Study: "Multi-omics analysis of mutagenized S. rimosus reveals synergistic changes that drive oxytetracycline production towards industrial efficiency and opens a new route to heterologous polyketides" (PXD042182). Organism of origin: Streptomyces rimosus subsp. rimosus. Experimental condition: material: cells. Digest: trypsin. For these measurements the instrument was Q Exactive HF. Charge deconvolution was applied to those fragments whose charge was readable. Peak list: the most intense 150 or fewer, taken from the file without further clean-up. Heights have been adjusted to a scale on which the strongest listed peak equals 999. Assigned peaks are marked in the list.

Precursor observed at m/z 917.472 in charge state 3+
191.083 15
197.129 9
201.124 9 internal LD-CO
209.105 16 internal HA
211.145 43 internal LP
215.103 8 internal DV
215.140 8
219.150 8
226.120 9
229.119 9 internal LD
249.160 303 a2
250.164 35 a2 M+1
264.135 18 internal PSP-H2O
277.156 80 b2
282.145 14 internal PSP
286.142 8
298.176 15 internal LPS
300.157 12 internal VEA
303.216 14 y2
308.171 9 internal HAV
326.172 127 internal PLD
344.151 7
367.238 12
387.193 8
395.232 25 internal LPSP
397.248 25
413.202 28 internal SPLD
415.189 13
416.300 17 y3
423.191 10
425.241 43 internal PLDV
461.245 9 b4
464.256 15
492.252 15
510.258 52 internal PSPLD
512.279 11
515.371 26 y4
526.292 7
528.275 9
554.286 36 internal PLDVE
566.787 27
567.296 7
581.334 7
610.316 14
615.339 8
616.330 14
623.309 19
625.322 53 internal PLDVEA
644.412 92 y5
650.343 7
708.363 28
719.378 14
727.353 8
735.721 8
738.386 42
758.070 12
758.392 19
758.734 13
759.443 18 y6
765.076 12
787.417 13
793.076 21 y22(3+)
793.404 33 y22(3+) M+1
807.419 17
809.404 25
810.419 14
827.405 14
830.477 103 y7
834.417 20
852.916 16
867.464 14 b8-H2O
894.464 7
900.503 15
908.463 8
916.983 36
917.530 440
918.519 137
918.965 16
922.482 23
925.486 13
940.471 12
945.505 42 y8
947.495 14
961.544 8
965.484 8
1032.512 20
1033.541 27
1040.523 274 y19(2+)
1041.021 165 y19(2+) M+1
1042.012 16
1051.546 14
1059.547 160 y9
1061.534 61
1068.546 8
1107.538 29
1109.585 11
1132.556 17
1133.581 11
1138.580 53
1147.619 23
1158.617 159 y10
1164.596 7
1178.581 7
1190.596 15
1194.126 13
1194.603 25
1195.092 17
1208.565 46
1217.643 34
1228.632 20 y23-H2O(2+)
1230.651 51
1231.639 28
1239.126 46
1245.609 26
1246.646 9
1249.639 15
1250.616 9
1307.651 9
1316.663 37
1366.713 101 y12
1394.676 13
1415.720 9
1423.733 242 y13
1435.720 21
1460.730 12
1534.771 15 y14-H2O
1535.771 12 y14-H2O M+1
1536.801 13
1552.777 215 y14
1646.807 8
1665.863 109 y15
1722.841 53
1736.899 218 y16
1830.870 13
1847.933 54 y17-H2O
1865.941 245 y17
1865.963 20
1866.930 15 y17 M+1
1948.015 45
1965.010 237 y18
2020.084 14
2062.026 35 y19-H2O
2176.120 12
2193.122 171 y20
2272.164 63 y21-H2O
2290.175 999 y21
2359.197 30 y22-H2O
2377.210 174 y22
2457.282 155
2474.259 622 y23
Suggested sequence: YLPSPLDVEAIEGHAVNDADEVIKR
Assignment confidence: secure
Lower-ranked matches: -
Mods: none
Calculated mass: 2749.3923 Da
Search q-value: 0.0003
Source protein: Elongation factor G (fusA1, A0ABY3Z3I9)
Organism: Streptomyces rimosus